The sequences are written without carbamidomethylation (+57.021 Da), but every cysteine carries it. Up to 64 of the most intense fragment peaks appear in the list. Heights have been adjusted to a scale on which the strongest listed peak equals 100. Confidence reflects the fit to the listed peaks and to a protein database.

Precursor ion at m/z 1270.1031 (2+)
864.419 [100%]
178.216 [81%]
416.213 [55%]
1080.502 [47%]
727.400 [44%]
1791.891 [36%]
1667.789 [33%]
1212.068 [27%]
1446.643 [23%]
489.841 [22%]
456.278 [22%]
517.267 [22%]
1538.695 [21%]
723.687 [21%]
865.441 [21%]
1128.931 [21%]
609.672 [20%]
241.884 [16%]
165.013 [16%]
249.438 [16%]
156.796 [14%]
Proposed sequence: AILASESSIETEDLSEPEFQSTR
Probability: 60%
Could also be: other, 40%
Ion assignments:
864.419 [100%] y7
178.216 [81%] unknown
416.213 [55%] unknown
1080.502 [47%] y9
727.400 [44%] unknown
1791.891 [36%] unknown
1667.789 [33%] unknown
1212.068 [27%] unknown
1446.643 [23%] unknown
489.841 [22%] unknown
456.278 [22%] b5
517.267 [22%] unknown
1538.695 [21%] y13
723.687 [21%] unknown
865.441 [21%] unknown
1128.931 [21%] unknown
609.672 [20%] unknown
241.884 [16%] unknown
165.013 [16%] unknown
249.438 [16%] unknown
156.796 [14%] unknown

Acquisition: Taxonomy: Homo sapiens. Proteins were cut into peptides with trypsin. Instrument of acquisition: Orbitrap Fusion Lumos.